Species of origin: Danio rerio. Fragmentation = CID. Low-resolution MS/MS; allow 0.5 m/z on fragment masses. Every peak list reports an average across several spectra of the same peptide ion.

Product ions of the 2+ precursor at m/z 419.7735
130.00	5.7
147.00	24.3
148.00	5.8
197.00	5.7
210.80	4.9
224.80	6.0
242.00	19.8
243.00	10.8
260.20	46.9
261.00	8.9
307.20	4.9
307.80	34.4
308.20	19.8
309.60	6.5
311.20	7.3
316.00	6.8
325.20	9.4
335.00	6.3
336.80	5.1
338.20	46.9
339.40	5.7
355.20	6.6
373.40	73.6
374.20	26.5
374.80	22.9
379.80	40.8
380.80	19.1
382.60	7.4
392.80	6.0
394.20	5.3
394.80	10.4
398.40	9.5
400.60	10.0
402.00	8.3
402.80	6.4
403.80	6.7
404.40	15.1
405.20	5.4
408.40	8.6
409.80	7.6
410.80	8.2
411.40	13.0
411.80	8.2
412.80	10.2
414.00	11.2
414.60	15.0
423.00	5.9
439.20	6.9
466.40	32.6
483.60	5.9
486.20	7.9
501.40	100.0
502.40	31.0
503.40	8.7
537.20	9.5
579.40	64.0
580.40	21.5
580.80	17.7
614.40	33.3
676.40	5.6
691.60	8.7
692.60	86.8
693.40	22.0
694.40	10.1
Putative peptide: Q[Gln->pyro-Glu]IIQILK (strong)
Elemental formula: C40H71N9O10; Monoisotopic mass: 837.5324 Da; Intensity explained: 58%; Backbone bonds with an ion: 5 of 6; Protein: Glutaredoxin 3 (glrx3, Q5XJ54); Location: 155-161; Organism: Danio rerio
Labelled peaks:
y4: 501.40
b6: 692.60
y3: 373.40
b5: 579.40
b3: 338.20
y2: 260.20
y5 2+: 307.80
y5: 614.40
b4: 466.40
y4 isotope: 502.40
y3 isotope: 374.20
y1: 147.00
b6 isotope: 693.40
b5 isotope: 580.40
parent-H2O 2+: 410.80